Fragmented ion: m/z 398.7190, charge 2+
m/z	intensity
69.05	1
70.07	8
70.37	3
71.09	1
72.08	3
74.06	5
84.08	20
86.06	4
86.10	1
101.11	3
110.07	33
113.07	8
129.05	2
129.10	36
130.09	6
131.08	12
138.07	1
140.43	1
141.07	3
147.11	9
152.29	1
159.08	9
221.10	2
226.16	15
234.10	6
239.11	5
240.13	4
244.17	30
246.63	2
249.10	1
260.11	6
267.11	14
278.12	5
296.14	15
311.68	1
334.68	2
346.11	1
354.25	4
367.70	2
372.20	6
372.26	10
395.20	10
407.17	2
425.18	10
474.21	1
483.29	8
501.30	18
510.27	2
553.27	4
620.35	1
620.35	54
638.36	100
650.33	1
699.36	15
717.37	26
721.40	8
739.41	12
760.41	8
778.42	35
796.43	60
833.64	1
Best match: GTHEKPK (almost certain)
PTMs: none
Theoretical neutral mass: 795.4239 Da
Precursor error: -0.6 ppm
Intensity explained: 78%
Bond coverage: 6 of 6
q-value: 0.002
Specificity: one end was not made by the enzyme
Peak assignments:
69.05	1	none
70.07	8	immonium P
70.37	3	none
71.09	1	none
72.08	3	none
74.06	5	immonium T
84.08	20	immonium K-NH3
86.06	4	none
86.10	1	none
101.11	3	immonium K
110.07	33	immonium H
113.07	8	none
129.05	2	none
129.10	36	y1-H2O
130.09	6	y1-NH3
131.08	12	a2
138.07	1	none
140.43	1	none
141.07	3	b2-H2O
147.11	9	y1
152.29	1	none
159.08	9	b2
221.10	2	internal-TH-H2O
226.16	15	y2-H2O
234.10	6	none
239.11	5	internal-TH
240.13	4	none
244.17	30	y2
246.63	2	none
249.10	1	internal-HE-H2O
260.11	6	none
267.11	14	internal-HE
278.12	5	b3-H2O
296.14	15	b3
311.68	1	none
334.68	2	none
346.11	1	none
354.25	4	y3-H2O
367.70	2	none
372.20	6	none
372.26	10	y3
395.20	10	internal-HEK
407.17	2	b4-H2O
425.18	10	b4
474.21	1	none
483.29	8	y4-H2O
501.30	18	y4
510.27	2	none
553.27	4	b5
620.35	1	none
620.35	54	y5-H2O
638.36	100	y5
650.33	1	b6
699.36	15	none
717.37	26	none
721.40	8	y6-H2O
739.41	12	y6
760.41	8	none
778.42	35	none
796.43	60	parent
833.64	1	none

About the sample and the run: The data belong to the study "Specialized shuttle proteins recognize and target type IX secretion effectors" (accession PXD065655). The sample under study is from Flavobacterium johnsoniae. Conditions of this sample: strain: CJ1827 (streptomycin-resistant derivative of ATCC 17061); material: cell lysate; medium: Casitone Yeast Extract (CYE); extract: anti-GFP co-immunoprecipitation after DSSO cross-linking. The peptides come from proteins digested with trypsin. Data acquired on Q Exactive Plus. Fragment m/z values are singly charged equivalents where a charge could be assigned, and as recorded otherwise.